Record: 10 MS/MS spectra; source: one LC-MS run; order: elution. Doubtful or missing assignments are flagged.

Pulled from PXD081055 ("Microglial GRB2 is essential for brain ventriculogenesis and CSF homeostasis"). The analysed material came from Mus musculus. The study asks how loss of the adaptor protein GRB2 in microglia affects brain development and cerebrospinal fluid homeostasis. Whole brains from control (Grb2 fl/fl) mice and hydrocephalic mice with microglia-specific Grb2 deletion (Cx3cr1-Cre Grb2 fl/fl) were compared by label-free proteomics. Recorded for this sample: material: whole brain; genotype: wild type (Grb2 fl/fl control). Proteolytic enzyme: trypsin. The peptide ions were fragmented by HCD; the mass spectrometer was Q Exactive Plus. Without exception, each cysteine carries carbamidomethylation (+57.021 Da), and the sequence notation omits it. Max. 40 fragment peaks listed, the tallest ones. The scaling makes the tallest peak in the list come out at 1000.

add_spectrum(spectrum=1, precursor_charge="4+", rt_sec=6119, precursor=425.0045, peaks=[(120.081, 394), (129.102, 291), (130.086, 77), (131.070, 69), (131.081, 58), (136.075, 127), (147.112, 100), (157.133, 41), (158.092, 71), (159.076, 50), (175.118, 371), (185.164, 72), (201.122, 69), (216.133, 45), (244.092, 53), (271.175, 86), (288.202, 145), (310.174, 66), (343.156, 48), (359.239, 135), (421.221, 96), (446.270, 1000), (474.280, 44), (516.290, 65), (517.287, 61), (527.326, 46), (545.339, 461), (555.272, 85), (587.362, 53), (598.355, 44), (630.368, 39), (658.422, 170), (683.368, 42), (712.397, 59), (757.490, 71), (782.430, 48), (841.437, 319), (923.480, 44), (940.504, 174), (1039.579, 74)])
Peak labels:
175.118  y1+
288.202  y2+
359.239  y3+
446.270  y4+
545.339  y5+
658.422  y6+
757.490  y7+
159.076  b2+
598.355  b6+
712.397  b7+
841.437  b8+
421.221  b8++
940.504  b9+
1039.579  b10+
158.092  y1-NH3+
271.175  y2-NH3+
527.326  y5-H2O+
923.480  b9-NH3+
131.081  a2+
216.133  int SK
244.092  int NE
555.272  int PTLNE
Rank 1: ASKPTLNEVVIVSAIR (99%)

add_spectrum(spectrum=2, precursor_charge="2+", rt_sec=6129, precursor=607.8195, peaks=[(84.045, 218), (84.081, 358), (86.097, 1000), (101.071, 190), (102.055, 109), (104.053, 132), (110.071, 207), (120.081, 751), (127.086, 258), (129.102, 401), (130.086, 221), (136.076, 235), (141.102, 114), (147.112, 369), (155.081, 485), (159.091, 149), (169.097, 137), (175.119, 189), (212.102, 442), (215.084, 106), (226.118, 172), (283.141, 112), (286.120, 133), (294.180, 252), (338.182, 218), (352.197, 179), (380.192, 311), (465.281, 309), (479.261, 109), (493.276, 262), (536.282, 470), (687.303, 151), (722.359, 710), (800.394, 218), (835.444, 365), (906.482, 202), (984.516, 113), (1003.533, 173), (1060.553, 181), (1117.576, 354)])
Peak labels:
147.112  y1+
294.180  y2+
479.261  y4+
536.282  y5+
722.359  y6+
835.444  y7+
906.482  y8+
1003.533  y9+
1060.553  y10+
1117.576  y11+
155.081  b2+
212.102  b3+
380.192  b5+
493.276  b6+
129.102  y1-H2O+
130.086  y1-NH3+
127.086  a2+
352.197  a5+
465.281  a6+
141.102  int PA-CO
169.097  int PA
226.118  int GPA
283.141  int GGPA
84.081  Imm-K-NH3
86.097  Imm-L/I
120.081  Imm-F
159.091  Imm-W
Rank 1: PGGPALWGNAFK (99%)

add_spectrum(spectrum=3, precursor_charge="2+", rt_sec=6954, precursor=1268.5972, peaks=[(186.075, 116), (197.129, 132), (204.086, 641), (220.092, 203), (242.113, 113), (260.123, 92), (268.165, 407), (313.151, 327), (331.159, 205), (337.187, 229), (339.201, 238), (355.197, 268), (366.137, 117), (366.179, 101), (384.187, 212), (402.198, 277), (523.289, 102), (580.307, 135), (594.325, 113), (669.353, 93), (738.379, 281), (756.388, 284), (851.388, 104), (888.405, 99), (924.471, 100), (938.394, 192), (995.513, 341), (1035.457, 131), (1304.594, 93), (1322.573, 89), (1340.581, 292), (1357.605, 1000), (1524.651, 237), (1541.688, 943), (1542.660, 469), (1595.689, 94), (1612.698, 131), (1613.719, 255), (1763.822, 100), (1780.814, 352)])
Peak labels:
220.092  y2+
1357.605  y15+
1541.688  y17+
1612.698  y18+
1780.814  y20+
260.123  b3+
331.159  b4+
402.198  b5+
669.353  b8+
756.388  b9+
924.471  b11+
995.513  b12+
1340.581  y15-NH3+
1524.651  y17-NH3+
1595.689  y18-NH3+
242.113  b3-H2O+
313.151  b4-H2O+
384.187  b5-H2O+
580.307  b7-H2O+
738.379  b9-H2O+
197.129  int PV
268.165  int APV
337.187  int PAAP
339.201  int AAPV
355.197  int PVAS
523.289  int PVASPA
Rank 1: ASTAAPVASPAAPSPGSSGGGGFFSSLSN (90%)

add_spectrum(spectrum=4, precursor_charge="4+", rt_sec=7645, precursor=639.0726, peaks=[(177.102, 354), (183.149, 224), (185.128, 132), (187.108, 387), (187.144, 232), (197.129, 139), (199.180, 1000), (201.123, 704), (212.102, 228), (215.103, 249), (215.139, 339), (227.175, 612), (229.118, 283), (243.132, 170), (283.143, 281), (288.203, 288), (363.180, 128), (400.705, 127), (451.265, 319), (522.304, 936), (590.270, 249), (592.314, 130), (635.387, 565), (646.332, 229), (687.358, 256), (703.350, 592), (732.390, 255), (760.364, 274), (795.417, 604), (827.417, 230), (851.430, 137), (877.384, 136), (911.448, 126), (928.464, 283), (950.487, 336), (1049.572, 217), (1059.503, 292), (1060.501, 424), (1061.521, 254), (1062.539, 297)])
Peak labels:
592.314  y5+
590.270  b5+
703.350  b6+
400.705  b7++
687.358  b18+++
201.123  y2-NH3+
851.430  p+++
Rank 1: THHDVIPISCLTEFPNVVQM(+15.99)AK picked at isotope +1 (60%)

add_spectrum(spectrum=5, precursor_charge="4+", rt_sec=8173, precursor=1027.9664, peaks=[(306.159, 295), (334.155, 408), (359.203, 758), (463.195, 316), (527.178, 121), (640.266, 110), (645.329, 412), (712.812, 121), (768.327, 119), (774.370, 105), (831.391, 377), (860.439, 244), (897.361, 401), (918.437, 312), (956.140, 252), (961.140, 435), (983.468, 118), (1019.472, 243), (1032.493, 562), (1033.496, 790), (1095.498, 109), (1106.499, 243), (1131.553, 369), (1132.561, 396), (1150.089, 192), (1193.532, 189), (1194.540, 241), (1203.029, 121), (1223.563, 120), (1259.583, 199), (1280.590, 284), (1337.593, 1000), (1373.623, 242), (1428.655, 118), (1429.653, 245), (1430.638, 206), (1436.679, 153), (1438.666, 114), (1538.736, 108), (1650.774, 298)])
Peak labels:
359.203  y3+
645.329  y6+
774.370  y7+
831.391  y8+
918.437  y9+
1019.472  y10+
1106.499  y11+
1193.532  y12+
1337.593  y14+
527.178  b4+
640.266  b5+
768.327  b6+
897.361  b7+
1194.540  y12+ 13C
Rank 1: M(+15.99)YTDIQEPMLNAAQEQFGGNPFATVGSSSTSGEGTQPSR picked at isotope +2 (75%) or M(+15.99)YTDIQEPMLN(+0.98)AAQEQFGGNPFATVGSSSTSGEGTQPSR picked at isotope +1 (10%)
The extra dalton could be deamidation or an isotope peak.

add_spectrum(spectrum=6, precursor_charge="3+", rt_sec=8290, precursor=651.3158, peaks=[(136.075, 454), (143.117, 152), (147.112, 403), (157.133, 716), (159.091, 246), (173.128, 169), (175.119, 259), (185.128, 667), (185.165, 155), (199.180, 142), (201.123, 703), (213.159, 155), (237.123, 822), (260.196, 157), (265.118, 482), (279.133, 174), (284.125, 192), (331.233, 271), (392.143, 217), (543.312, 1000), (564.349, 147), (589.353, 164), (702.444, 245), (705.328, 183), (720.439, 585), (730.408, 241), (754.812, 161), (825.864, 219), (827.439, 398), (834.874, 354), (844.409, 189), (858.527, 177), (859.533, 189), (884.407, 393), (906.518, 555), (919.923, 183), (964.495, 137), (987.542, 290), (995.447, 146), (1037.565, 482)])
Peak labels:
147.112  y1+
260.196  y2+
331.233  y3+
543.312  y5+
705.328  y12++
834.874  y15++
884.407  y16++
919.923  y17++
185.128  b2+
825.864  y15-H2O++
157.133  a2+
284.125  int PDA
159.091  Imm-W
Rank 1: IAVGSDSDLVIWDPDALK with a calcium ion in place of two protons (+37.947 Da); the site is not settled (90%)

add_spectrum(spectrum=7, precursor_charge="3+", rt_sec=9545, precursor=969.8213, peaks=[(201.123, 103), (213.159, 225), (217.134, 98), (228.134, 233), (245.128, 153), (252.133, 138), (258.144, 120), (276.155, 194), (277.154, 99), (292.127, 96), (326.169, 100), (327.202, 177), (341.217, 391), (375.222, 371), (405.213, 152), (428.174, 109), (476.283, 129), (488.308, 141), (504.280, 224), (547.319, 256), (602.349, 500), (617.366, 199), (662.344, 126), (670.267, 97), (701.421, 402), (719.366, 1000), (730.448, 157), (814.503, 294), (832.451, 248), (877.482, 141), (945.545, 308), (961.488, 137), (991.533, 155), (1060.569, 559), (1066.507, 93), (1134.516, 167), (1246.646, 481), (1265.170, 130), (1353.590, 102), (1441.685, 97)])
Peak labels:
276.155  y2+
375.222  y3+
488.308  y4+
602.349  y5+
701.421  y6+
814.503  y7+
945.545  y8+
1060.569  y9+
1246.646  y10+
213.159  b2+
341.217  b3+
504.280  b4+
617.366  b5+
730.448  b6+
877.482  b7+
991.533  b8+
258.144  y2-H2O+
476.283  a4+
228.134  int VQ
277.154  int YL
292.127  int QY
327.202  int LVN
405.213  int QYL
428.174  int PTND
Rank 1: LVQYLLM(+15.99)NPTNDGGQWDMLVNIVEK picked at isotope +1 (98%)

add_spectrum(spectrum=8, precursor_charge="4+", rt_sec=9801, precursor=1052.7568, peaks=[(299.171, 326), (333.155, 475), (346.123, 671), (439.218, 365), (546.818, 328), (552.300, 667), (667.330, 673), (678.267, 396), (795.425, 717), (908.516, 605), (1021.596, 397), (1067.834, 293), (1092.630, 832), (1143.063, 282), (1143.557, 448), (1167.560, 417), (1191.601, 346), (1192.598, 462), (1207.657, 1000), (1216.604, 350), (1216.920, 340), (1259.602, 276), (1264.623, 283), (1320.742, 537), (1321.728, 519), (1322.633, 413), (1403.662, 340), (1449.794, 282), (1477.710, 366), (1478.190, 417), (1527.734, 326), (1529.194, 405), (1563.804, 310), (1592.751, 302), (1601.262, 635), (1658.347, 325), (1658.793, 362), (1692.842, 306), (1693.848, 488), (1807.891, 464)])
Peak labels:
439.218  y3+
552.300  y4+
667.330  y5+
795.425  y6+
908.516  y7+
1021.596  y8+
1092.630  y9+
546.818  y9++
1207.657  y10+
1320.742  y11+
1449.794  y12+
1563.804  y13+
1692.842  y14+
1807.891  y15+
1143.063  y20++
1264.623  y22++
1403.662  y24++
1527.734  y26++
1601.262  y27++
1067.834  y27+++
1592.751  y27-NH3++
299.171  int NAI
333.155  int FNA
346.123  int SEE
1143.557  y20++ 13C
1693.848  y14+ 13C
Rank 1: LTSEEFNAIFTFYDKDGSGYIDENELDALLKDLYEK picked at isotope +2 (95%)

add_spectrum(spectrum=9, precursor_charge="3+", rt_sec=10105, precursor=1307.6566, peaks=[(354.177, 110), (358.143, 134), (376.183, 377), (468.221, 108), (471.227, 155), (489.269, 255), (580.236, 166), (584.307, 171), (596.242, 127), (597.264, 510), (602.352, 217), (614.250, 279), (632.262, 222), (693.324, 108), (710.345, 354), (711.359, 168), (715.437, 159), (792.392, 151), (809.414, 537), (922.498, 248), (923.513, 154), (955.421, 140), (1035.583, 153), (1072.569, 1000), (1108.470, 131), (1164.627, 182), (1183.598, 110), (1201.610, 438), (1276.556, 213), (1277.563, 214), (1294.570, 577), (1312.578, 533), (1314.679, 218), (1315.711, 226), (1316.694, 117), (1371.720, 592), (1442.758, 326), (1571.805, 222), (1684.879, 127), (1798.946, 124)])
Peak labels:
376.183  y3+
489.269  y4+
602.352  y5+
715.437  y6+
1072.569  y9+
1201.610  y10+
1371.720  y12+
1442.758  y13+
1571.805  y14+
1684.879  y15+
632.262  b8+
1312.578  b14+
1183.598  y10-H2O+
614.250  b8-H2O+
1108.470  b12-H2O+
1294.570  b14-H2O+
354.177  int PGQA
358.143  int EPM
468.221  int PGQAN
471.227  int LEPM
584.307  int PMELL
597.264  int PGQANE
Rank 1: SGGSGQGTPFSYSVPGQANEIVLLEAGLEPMELLINDK picked at isotope +3 (70%) or SGGSGQGTPFSYSVPGQAN(+0.98)EIVLLEAGLEPMELLINDK picked at isotope +2 (15%) or SGGSGQGTPFSYSVPGQ(+0.98)ANEIVLLEAGLEPMELLINDK picked at isotope +2 (5%)
The extra dalton could be deamidation or an isotope peak.

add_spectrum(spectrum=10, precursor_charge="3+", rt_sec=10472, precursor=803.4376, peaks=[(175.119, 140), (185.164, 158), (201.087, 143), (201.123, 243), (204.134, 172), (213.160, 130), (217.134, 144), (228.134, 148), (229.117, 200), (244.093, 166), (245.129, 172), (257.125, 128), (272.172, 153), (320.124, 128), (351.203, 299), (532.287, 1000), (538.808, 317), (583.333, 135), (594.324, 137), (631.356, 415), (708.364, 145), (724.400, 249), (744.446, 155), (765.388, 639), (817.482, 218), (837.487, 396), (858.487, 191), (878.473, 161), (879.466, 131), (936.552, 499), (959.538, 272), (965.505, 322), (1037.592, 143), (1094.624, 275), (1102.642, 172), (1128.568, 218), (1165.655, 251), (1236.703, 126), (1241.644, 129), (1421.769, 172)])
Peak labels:
817.482  y7+
1102.642  y9+
213.160  b2+
185.164  a2+
Rank 1: LVSTDGFMLN(+0.98)LLWVLQQLSTK picked at isotope +1 (40%)